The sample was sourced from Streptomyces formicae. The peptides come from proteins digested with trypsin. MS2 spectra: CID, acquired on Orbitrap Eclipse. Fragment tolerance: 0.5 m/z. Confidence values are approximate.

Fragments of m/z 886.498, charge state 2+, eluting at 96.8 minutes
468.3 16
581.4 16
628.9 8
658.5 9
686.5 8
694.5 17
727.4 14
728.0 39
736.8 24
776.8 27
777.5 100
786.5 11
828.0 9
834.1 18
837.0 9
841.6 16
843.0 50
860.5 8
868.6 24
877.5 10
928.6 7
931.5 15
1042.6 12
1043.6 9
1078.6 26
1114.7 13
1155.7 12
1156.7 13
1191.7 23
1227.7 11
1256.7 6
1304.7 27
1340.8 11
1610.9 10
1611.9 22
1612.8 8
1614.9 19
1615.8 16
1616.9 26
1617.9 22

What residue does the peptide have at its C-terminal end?
Arginine (R)

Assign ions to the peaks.
m/z 658.5: y6
m/z 931.5: y9 +SGE
m/z 1078.6: y10 +F
m/z 1191.7: y11 +L
m/z 1304.7: y12 +L
m/z 468.3: b1 +(+304.21)-Y
m/z 581.4: b2 +L
m/z 694.5: b3 +L
m/z 841.6: b4 +F
m/z 928.6: b5 +S
m/z 1114.7: b7 +GE
m/z 1227.7: b8 +L
m/z 1340.8: b9 +I
m/z 877.5: prec-H2O(2+)

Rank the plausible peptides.
- (+304.21)-YLLFSGELIGAER | 99%

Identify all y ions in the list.
y6, y9, y10, y11 and y12.

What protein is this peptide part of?
Enoyl-CoA hydratase (KY5_7118c, A0A291QKU7), residues 154 to 166.